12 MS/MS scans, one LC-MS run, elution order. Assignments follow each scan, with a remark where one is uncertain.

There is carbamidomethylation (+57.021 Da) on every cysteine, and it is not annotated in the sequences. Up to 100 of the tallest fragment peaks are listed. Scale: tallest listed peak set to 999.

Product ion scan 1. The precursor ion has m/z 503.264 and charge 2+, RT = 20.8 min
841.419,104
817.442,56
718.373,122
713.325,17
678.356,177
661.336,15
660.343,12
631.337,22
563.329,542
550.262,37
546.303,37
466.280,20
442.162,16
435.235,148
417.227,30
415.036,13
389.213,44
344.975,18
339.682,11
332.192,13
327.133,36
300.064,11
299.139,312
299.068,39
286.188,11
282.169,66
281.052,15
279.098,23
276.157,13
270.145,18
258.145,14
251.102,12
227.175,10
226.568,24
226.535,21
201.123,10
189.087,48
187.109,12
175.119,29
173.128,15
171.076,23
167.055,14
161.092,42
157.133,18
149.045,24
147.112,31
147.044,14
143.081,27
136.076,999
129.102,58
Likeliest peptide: STVSEIGGGAK (confidence 0.95)
Modified residues: none | Cleavages seen: 6 of 10 | Neutral mass: 1004.513 Da
Annotation: y8 718.373 | y1-H2O 129.102 | y9 817.442 | b2 189.087 | y5 389.213 | a2 161.092 | y1 147.112 | b2-H2O 171.076 | y7 631.337 | b3-H2O 270.145 | y3-NH3 258.145 | y4 332.192 | y2-NH3 201.123

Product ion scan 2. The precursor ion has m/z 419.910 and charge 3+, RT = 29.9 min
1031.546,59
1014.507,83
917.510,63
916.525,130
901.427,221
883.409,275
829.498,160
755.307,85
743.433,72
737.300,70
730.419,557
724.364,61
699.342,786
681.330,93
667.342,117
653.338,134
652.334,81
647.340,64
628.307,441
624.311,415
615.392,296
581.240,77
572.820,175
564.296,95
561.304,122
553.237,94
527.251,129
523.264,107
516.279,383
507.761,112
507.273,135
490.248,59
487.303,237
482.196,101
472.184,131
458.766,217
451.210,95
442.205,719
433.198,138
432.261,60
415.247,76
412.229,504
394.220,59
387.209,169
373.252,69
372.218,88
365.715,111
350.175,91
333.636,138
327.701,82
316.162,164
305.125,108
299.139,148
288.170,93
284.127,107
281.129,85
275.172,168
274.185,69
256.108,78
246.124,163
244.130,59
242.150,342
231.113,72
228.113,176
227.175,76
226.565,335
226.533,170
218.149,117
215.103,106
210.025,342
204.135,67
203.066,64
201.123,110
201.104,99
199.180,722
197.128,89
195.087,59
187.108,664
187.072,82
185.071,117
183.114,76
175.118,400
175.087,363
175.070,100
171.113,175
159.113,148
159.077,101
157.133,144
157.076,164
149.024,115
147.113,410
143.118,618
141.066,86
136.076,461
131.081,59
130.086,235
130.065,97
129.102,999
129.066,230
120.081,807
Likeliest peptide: IIDSVDKNVVR (confidence 0.99)
Modified residues: none | Cleavages seen: 10 of 10 | Neutral mass: 1256.708 Da
Annotation: a2 199.180 | y6 730.419 | y1 175.118 | y9++ 516.279 | y5 615.392 | y4 487.303 | y8++ 458.766 | y10++ 572.820 | y7 829.498 | y9-H2O++ 507.273 | y8 916.525 | y9-NH3++ 507.761 | y6++ 365.715 | y10-NH3++ 564.296 | y9-NH3 1014.507 | y7++ 415.247 | b2 227.175 | y3 373.252 | y2 274.185 | y9 1031.546

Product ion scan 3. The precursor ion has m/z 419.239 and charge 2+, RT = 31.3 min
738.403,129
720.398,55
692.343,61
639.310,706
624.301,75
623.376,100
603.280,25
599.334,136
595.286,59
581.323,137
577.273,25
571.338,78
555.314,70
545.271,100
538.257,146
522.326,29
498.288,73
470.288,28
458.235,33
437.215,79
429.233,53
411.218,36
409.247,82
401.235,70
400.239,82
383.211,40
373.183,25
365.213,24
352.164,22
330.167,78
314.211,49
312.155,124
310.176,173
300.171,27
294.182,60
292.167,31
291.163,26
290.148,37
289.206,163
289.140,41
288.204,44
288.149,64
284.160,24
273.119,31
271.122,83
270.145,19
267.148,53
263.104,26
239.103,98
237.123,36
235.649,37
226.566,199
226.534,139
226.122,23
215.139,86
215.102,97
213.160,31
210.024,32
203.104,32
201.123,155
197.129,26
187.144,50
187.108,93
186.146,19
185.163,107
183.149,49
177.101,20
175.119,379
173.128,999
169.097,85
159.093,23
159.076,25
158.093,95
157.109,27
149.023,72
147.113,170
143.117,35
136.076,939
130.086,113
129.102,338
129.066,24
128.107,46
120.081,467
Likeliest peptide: VDTIVYK (confidence 0.90)
Modified residues: none | Cleavages seen: 6 of 6 | Neutral mass: 836.463 Da
Annotation: imm. Y 136.076 | y1-H2O 129.102 | y2 310.176 | y1 147.113 | y6 738.403 | DTI-H2O internal 312.155 | y1-NH3 130.086 | y5 623.376 | b2 215.102 | a2 187.108 | y3 409.247 | DTI internal 330.167 | y6-H2O 720.398 | b4 429.233 | y2-H2O 292.167 | y4 522.326

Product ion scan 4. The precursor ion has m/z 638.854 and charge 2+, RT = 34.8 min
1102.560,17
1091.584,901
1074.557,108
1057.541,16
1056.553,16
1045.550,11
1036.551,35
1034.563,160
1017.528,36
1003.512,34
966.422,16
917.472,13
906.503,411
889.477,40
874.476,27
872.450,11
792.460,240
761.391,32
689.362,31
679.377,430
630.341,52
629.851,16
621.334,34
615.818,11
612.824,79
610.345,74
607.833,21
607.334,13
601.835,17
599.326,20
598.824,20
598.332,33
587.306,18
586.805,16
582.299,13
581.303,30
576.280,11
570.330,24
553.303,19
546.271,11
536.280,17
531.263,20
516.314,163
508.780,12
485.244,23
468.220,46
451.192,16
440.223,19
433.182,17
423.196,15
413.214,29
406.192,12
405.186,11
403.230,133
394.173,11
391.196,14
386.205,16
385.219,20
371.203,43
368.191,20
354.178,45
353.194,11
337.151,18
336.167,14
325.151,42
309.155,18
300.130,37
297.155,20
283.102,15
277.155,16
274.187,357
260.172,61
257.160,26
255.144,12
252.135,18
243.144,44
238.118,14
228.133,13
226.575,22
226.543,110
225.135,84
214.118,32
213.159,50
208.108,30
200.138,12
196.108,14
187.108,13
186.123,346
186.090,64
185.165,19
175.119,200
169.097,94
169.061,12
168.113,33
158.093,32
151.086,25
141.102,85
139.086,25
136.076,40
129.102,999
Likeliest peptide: GKGQNLYIEVR (confidence 0.99)
Modified residues: none | Cleavages seen: 10 of 10 | Neutral mass: 1275.693 Da
Annotation: y9 1091.584 | y5 679.377 | y7 906.503 | y2 274.187 | b2 186.123 | y6 792.460 | y1 175.119 | y4 516.314 | y8 1034.563 | y3 403.230 | y9-NH3 1074.557 | b2-NH3 169.097 | b3-H2O 225.135 | y10++ 610.345 | parent-NH3++ 630.341 | b5-NH3 468.220 | b4-NH3 354.178 | b3 243.144 | b4 371.203 | imm. Y 136.076 | y7-NH3 889.477 | GQN internal 300.130 | y8-NH3 1017.528 | b9 1003.512 | b6 598.332 | b2-H2O 168.113 | y1-NH3 158.093 | b7 761.391 | b6-NH3 581.303 | GQNL internal 413.214 | b8 874.476 | y2-NH3 257.160 | b5 485.244 | y3-H2O 385.219 | y10-NH3++ 601.835 | y3-NH3 386.205 | LY internal 277.155 | parent-H2O++ 629.851 | NLY internal 391.196 | NL internal 228.133 | NL-CO internal 200.138 | y8-H2O++ 508.780 | b4-H2O 353.194

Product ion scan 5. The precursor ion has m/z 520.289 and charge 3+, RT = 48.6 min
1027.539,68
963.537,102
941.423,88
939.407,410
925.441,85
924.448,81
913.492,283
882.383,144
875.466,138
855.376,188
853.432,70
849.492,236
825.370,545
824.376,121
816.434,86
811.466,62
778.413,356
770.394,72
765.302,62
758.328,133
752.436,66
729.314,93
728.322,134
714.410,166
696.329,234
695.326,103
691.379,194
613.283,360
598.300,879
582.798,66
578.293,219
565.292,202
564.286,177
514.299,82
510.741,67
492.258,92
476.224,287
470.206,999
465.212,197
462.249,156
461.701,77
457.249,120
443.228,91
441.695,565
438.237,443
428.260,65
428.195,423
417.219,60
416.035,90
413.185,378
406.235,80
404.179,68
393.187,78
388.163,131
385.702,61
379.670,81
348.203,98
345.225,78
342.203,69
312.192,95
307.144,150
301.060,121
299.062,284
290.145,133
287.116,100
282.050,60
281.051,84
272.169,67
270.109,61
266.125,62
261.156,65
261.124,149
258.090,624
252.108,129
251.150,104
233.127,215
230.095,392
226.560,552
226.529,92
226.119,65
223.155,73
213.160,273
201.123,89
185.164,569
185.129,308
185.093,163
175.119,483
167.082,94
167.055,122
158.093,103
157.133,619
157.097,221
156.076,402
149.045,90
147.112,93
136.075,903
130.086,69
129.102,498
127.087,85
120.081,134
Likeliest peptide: LAPLHNPPNIM(+15.99)GIR (confidence 0.90)
Modified residues: oxidation on M11 | Cleavages seen: 8 of 13 | Neutral mass: 1557.845 Da
Annotation: a2 157.133 | y1 175.119 | b2 185.129 | y8 913.492 | y8-CH4SO 849.492 | y8++ 457.249 | y1-NH3 158.093 | y9-CH4SO 963.537 | y4 492.258 | y7 816.434 | y3 345.225 | y9 1027.539 | y10++ 582.798 | y7-CH4SO 752.436 | y4-CH4SO 428.260

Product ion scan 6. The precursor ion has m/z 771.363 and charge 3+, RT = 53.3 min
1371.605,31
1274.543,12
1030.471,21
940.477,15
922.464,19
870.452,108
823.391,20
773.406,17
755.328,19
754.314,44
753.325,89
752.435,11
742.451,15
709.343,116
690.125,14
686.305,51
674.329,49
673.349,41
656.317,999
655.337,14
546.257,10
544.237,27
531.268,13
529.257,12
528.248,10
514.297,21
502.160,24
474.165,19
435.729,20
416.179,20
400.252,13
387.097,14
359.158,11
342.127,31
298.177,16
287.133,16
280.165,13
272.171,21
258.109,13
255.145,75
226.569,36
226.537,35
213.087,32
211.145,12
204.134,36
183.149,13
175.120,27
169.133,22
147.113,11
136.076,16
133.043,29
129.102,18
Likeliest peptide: TGQEQPVTVPDECPVCGGPVGK picked at isotope +1 (confidence 0.99)
Modified residues: only the fixed ones | Cleavages seen: 13 of 21 | Neutral mass: 2311.067 Da (M+1 peak)
Annotation: y9 870.452 | y13++ 686.305 | y7 674.329 | y2 204.134 | PDE internal 342.127 | y13 1371.605 | imm. C(cam) 133.043 | b5 544.237 | PDEC internal 502.160 | y6 514.297 | y10 1030.471 | y9++ 435.729 | b4 416.179 | b8-H2O 823.391 | b9-H2O 922.464 | y1-H2O 129.102 | y8 773.406 | PVT internal 298.177 | b3 287.133 | b9 940.477 | PVT-H2O internal 280.165 | y4 400.252 | y12 1274.543 | y1 147.113

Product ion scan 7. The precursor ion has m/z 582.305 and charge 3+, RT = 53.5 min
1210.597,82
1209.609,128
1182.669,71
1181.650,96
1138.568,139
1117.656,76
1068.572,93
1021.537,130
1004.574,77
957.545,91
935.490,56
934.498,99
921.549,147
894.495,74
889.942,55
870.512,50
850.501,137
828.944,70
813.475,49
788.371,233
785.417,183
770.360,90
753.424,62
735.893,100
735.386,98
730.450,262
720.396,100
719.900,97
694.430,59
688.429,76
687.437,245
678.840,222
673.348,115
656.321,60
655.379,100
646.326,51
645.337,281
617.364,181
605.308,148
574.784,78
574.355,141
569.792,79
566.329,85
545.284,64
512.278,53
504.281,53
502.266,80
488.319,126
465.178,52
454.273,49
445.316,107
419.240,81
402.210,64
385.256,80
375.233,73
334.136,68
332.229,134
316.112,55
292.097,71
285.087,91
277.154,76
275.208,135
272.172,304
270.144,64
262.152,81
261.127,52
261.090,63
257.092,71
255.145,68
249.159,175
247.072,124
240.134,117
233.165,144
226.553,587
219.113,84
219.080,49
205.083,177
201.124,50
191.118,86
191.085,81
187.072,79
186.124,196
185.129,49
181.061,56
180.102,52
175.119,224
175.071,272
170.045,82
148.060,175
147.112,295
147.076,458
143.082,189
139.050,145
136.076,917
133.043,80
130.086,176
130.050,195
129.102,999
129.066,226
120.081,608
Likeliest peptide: SSMEKIM(+15.99)AYIEIGKK picked at isotope +1 (confidence 0.99)
Modified residues: oxidation on M7 | Cleavages seen: 14 of 14 | Neutral mass: 1743.893 Da (M+1 peak)
Annotation: y1-H2O 129.102 | imm. Y 136.076 | a2 147.076 | y1 147.112 | b2 175.071 | y6 687.437 | y13++ 785.417 | y1-NH3 130.086 | y8 921.549 | y5 574.355 | y7 850.501 | y2 275.208 | y3 332.229 | y4 445.316 | y11++ 655.379 | y12++ iso1 720.396 | y12++ 719.900 | y10 1181.650 | y9 1068.572 | MEKI internal 502.266 | y9-CH4SO 1004.574 | y10-CH4SO 1117.656 | y14++ 828.944 | y13-CH4SO++ 753.424

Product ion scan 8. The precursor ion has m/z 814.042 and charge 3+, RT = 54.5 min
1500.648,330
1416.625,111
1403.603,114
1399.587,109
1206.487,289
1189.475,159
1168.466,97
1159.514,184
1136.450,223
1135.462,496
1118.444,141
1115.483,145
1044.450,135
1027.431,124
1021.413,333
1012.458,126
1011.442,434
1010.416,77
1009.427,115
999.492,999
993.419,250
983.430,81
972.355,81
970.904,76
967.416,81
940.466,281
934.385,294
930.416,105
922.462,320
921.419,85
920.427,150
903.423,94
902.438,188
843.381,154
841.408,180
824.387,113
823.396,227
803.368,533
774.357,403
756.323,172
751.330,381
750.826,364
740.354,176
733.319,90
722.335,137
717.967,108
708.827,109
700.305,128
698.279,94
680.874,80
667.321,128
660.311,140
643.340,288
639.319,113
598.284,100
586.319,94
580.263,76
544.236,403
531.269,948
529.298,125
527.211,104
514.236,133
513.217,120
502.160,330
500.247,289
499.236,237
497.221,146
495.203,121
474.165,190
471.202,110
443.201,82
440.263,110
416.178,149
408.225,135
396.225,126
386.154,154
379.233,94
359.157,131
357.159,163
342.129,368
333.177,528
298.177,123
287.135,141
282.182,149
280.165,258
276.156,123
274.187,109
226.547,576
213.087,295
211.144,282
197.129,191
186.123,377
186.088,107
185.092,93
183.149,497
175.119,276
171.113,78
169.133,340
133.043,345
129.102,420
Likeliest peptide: TGQEQPVTVPDECPVCGGPVGKE (confidence 0.99)
Modified residues: only the fixed ones | Cleavages seen: 16 of 22 | Neutral mass: 2439.104 Da
Annotation: y10 999.492 | y8 803.368 | y3 333.177 | b5 544.236 | y14++ iso1 751.330 | PDE internal 342.129 | y14++ 750.826 | imm. C(cam) 133.043 | PDEC internal 502.160 | y14 1500.648 | b9-H2O 922.462 | y10++ 500.247 | y7 643.340 | b9 940.466 | PVT-H2O internal 280.165 | b8-H2O 823.396 | y9 902.438 | y11 1159.514 | b8 841.408 | b7 740.354 | CPV internal 357.159 | b4 416.178 | b3 287.135 | b7-H2O 722.335 | y5 529.298 | PVT internal 298.177 | y2 276.156 | y13 1403.603 | b8-NH3 824.387 | PVCGG internal 471.202 | b5-NH3 527.211 | y6 586.319 | PDECPV internal 698.279 | y11++ 580.263

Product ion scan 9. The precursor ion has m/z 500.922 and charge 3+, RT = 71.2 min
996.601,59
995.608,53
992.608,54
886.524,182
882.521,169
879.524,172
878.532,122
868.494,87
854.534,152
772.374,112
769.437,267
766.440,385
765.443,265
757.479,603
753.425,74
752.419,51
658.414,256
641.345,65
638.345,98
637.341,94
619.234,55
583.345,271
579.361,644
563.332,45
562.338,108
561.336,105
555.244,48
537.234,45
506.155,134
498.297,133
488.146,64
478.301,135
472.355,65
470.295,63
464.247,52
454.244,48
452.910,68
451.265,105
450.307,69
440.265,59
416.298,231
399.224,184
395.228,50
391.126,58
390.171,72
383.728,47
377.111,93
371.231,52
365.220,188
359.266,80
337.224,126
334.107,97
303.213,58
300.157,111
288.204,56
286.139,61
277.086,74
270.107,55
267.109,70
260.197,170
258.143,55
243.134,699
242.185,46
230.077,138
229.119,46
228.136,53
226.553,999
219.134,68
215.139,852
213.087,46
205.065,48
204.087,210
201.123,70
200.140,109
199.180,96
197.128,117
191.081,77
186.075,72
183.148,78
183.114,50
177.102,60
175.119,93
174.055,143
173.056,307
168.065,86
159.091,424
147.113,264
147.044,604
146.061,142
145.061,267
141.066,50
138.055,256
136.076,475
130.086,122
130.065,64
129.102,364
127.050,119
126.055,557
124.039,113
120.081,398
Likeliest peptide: DGGM(+15.99)EIIW(+3.99)YLRK (confidence 0.90)
Modified residues: oxidation on M4 and oxidation to kynurenine on W8 | Cleavages seen: 10 of 11 | Neutral mass: 1499.744 Da
Annotation: y4 579.361 | imm. Y 136.076 | imm. W 159.091 | y1-H2O 129.102 | b2 173.056 | a2 145.061 | y5 769.437 | y1 147.113 | y3 416.298 | y6 882.521 | b3 230.077 | b5 506.155 | y1-NH3 130.086 | y3-NH3++ 200.140 | y4-NH3 562.338 | GM(+15.99)E internal 334.107 | b4 377.111 | M(+15.99)EI internal 390.171 | b5-H2O 488.146 | GGM(+15.99)E internal 391.126 | y2 303.213 | b6 619.234 | y7 995.608 | y5-NH3 752.419 | b6-CH4SO 555.244

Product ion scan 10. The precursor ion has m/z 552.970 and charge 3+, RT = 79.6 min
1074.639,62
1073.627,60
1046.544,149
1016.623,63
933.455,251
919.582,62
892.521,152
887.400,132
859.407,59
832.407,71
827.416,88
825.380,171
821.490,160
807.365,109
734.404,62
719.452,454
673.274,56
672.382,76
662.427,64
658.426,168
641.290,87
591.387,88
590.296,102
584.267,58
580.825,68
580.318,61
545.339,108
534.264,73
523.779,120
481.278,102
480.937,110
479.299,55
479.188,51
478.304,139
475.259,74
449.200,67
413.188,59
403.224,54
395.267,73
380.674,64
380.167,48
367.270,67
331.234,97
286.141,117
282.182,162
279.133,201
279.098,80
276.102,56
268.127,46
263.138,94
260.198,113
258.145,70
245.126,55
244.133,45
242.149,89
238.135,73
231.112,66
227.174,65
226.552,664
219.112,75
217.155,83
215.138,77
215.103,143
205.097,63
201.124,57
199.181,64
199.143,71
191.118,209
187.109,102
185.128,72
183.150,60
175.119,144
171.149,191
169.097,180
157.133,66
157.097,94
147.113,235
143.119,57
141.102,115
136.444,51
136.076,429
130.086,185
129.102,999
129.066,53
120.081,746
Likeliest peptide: GVSD(-18.01)DKGPSIGALFALK (confidence 0.30); alternatively GVSDD(-18.01)KGPSIGALFALK (confidence 0.30); alternatively GVS(-18.01)DDKGPSIGALFALK (confidence 0.20)
The fragments leave the site open.
Neutral mass: 1655.888 Da
Annotation (best match): a2 129.102 | imm. F 120.081 | y7 719.452 | y1 147.113 | y1-NH3 130.086 | b9 825.380 | y4 478.304 | y2 260.198 | b9-H2O 807.365 | b13++ 590.296 | y3 331.234 | b2 157.097 | IGA internal 242.149 | y5 591.387 | b7 641.290 | SIG internal 258.145 | y6 662.427 | y10 1016.623 | y11 iso1 1074.639 | y11 1073.627 | b9++ 413.188 | b6 584.267 | b3 244.133

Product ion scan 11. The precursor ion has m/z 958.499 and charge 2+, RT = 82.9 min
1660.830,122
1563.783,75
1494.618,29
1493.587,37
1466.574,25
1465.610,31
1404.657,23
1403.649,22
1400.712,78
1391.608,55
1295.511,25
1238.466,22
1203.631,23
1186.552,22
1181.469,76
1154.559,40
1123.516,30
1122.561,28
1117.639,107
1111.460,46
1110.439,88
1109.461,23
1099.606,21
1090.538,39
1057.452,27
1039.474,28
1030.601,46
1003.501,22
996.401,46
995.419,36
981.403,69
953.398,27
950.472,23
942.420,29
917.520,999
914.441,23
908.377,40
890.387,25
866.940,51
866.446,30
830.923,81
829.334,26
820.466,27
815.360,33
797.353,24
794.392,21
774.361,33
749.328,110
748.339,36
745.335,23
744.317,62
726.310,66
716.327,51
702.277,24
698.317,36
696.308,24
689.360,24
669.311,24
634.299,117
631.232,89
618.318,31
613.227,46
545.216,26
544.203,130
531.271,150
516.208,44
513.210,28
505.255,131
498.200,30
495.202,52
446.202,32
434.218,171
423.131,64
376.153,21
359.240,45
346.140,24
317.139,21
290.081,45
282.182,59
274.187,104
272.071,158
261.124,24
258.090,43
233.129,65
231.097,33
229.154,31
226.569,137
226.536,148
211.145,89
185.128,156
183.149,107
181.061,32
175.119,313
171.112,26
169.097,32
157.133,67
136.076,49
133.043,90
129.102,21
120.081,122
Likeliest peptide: ALAPYD(-18.01)GESIPGGYAIALR (confidence 0.50); alternatively ALAPYDGE(-18.01)SIPGGYAIALR (confidence 0.40)
The fragments leave the site open.
Neutral mass: 1914.983 Da
Annotation (best match): y9 917.520 | y1 175.119 | b2 185.128 | PYD(-18.01)GE internal 544.203 | y16 1660.830 | y11 1117.639 | PYD(-18.01)GES internal 631.232 | y16++ 830.923 | y14 1400.712 | y15 1563.783 | a2 157.133 | LAP internal 282.182 | imm. Y 136.076 | y10 1030.601 | y3 359.240 | PGGYA internal 446.202 | y17++ 866.446 | y8 820.466

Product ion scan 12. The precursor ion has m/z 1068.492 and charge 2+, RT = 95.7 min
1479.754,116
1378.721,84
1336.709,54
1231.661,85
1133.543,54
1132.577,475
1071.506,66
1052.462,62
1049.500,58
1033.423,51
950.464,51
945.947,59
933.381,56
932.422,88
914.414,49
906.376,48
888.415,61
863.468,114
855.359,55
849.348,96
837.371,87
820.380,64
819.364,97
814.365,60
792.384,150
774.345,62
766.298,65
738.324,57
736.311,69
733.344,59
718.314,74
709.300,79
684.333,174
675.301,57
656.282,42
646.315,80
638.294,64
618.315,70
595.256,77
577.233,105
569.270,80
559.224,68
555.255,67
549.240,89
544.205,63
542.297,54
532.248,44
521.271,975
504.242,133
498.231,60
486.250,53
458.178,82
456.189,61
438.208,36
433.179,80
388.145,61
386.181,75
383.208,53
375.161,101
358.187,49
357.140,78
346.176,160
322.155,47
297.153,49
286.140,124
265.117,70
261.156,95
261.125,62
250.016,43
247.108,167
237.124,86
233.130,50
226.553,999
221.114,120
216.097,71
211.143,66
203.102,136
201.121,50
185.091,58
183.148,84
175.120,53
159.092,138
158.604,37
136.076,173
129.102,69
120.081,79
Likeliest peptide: YTVADWTIVGGTYNTGDTTT (confidence 0.90)
Modified residues: none | Cleavages seen: 7 of 19 | Neutral mass: 2134.969 Da
Annotation: imm. Y 136.076 | b2-H2O 247.108 | b3-H2O 346.176 | imm. W 159.092 | y2-H2O 203.102 | y2 221.114 | b7-H2O 819.364 | b7 837.371 | a2 237.124 | y7 709.300 | y6 595.256 | b6-H2O 718.314 | b2 265.117 | b8 950.464 | y3 322.155 | b5-H2O 532.248

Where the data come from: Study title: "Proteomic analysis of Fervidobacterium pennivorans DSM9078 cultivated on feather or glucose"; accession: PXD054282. Sample from Fervidobacterium pennivorans DSM 9078. Sample details: strain: DSM 9078; genome: CP003260. The protein sample was treated with trypsin for digestion. The mass spectrometer was Orbitrap Exploris 480.